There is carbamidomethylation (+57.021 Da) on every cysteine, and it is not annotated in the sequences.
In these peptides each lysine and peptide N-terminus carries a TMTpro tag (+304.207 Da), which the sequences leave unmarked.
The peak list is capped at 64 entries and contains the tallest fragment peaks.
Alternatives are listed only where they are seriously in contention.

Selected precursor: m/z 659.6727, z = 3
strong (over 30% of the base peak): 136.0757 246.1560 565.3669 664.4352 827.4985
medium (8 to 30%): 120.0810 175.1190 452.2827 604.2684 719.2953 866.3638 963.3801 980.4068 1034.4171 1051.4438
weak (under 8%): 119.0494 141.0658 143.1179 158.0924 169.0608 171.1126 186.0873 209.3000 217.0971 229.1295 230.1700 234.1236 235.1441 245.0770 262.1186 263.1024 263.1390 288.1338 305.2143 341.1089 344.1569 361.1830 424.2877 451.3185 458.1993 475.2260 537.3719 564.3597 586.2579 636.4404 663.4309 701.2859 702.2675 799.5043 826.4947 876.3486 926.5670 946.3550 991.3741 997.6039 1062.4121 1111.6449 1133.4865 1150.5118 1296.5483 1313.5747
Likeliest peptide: FLVYVANFDENDAR
Confidence in the match: near certain, 99%
Monoisotopic mass: 1975.9964 Da
Mass error: -0.1 ppm
Matched intensity: 95%
Cleavages seen: 13 of 13
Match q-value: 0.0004
From protein: Rab GDP dissociation inhibitor (GDI2, A0A9F3QTF2)
Location: 130-143
Taxon: Python bivittatus
Residues the ladder does not order: none
Peaks accounted for: immonium F (120.08); immonium Y (136.08); internal VA-CO (143.12); y1-NH3 (158.09); internal VA (171.11); y1 (175.12); internal AN (186.09); y2-NH3 (229.13); internal NF-CO (234.12); internal VY-CO (235.14); internal DE (245.08); y2 (246.16); internal NF (262.12); internal FD (263.10); internal VY (263.14); tag ion (305.21); y3-NH3 (344.16); y3 (361.18); a1 (424.29); b1 (452.28); y4-NH3 (458.20); y4 (475.23); a2 (537.37); b2 (565.37); y5-H2O (586.26); y5 (604.27); a3 (636.44); b3 (664.44); y6-H2O (701.29); y6-NH3 (702.27); y6 (719.30); a4 (799.50); b4 (827.50); y7 (866.36); b5 (926.57); y8-NH3 (963.38); y8 (980.41); b6 (997.60); y9-NH3 (1034.42); y9 (1051.44); b7 (1111.64); y10-NH3 (1133.49); y10 (1150.51); y11-NH3 (1296.55); y11 (1313.57)

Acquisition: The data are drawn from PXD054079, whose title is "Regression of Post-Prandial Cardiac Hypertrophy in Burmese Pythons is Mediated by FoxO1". Material from Python bivittatus was analysed. Conditions of this sample: material: heart ventricle tissue; mixed: pooled feeding timepoints (TMT multiplex). Protease used: trypsin. The data come from Q Exactive HF-X. Fragments with a clear isotope pattern were recalculated as singly charged ions.